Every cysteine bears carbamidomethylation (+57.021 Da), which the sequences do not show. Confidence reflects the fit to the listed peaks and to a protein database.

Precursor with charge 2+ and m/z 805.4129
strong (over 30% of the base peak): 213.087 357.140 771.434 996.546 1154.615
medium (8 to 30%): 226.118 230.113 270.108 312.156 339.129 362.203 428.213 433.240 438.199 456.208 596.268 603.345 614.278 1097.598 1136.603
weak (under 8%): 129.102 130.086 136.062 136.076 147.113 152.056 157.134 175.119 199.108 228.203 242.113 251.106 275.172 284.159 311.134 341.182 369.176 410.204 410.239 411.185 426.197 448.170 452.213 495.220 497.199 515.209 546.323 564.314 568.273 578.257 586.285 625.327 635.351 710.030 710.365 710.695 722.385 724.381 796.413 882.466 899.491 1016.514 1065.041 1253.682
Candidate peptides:
  SGPDVGTPQPAGLASGAK, high
PTMs: none | Molecular formula: C68H112N20O25 | Calculated monoisotopic mass: 1608.8107 Da | Cleavages seen: 13 of 17 | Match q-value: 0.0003 | Source protein: Serine/threonine-protein kinase PAK 4 (PAK4, O96013) | Position in protein: 181-198 | Taxon: Homo sapiens | Residues the ladder does not order: S1-P3, P10-A11, G16-A17
Fragment annotation:
  129.102 y1-H2O
  130.086 y1-NH3
  147.113 y1
  199.108 internal TP
  213.087 internal PD
  226.118 internal PQ
  242.113 b3
  270.108 internal GPD
  275.172 y3
  312.156 internal PDV
  339.129 b4-H2O
  357.140 b4
  362.203 y4
  369.176 internal GPDV
  410.239 internal PAGLA
  428.213 a5
  433.240 y5
  438.199 b5-H2O
  456.208 b5
  495.220 b6-H2O
  546.323 y6
  564.314 internal PQPAGL
  586.285 a7
  596.268 b7-H2O
  603.345 y7
  614.278 b7
  724.381 y16-H2O^2
  771.434 y9
  796.413 p-H2O^2
  882.466 y10-NH3
  899.491 y10
  996.546 y11
  1097.598 y12
  1136.603 y13-H2O
  1154.615 y13
  1253.682 y14

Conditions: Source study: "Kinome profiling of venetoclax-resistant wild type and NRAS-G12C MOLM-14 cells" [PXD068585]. Species of origin: Homo sapiens. Sample conditions: strain: MOLM-14; material: cells; genotype: NRAS G12C; extract: multiplexed kinase inhibitor bead enrichment. The digesting enzyme was trypsin. Measured on Q Exactive HF (HCD).